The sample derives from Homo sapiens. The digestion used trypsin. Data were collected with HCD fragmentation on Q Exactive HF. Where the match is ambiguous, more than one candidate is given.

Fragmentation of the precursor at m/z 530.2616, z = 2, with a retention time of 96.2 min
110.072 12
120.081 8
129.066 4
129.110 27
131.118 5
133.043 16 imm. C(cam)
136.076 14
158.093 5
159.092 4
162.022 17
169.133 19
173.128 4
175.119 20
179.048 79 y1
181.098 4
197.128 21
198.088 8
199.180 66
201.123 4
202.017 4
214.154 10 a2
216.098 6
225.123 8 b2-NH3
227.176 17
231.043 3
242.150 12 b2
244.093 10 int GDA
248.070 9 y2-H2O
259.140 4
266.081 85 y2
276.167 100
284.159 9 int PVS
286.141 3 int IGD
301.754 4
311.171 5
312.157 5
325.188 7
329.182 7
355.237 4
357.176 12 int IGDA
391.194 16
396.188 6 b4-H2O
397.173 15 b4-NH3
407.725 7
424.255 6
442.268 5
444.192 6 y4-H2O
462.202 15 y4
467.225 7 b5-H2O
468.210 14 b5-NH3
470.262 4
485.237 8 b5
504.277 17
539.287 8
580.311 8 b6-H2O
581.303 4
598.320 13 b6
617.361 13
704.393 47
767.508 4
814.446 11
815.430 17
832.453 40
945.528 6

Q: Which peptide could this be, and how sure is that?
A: QIGDALPVSC[+57.0215]
Confidence: confident, 99%

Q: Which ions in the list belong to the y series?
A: y1, y2 and y4.

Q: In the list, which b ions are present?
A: b2, b5 and b6.